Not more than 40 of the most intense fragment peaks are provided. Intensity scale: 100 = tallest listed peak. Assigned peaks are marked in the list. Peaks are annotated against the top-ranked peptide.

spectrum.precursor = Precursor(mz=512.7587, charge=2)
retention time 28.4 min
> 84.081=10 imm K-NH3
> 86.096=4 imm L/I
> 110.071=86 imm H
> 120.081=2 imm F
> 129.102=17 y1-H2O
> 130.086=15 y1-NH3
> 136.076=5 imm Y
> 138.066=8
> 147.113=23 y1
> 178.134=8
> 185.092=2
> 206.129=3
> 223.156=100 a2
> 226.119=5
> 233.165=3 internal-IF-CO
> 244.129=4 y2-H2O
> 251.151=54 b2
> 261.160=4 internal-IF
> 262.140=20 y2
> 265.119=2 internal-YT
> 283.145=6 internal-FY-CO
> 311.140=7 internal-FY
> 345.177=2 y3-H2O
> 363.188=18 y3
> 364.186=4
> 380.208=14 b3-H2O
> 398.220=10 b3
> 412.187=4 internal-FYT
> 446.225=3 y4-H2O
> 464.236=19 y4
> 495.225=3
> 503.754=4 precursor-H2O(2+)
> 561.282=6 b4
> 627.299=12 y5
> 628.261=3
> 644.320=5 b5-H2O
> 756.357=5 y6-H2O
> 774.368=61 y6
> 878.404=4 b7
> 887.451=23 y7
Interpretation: HIFYTTDK
Match confidence: 99%
Modified residues: none | Elemental formula: C48H69N11O14 | Monoisotopic mass: 1023.5025 Da | Matched intensity: 94% | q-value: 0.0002 | Order taken from the database: none

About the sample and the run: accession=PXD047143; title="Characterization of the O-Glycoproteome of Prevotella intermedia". Source organism: Prevotella intermedia ATCC 25611 = DSM 20706. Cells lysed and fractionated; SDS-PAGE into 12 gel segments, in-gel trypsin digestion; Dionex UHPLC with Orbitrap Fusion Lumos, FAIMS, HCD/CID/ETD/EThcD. Sample conditions: strain: ATCC 25611. The proteins were cleaved with trypsin. Recorded on Orbitrap Fusion Lumos.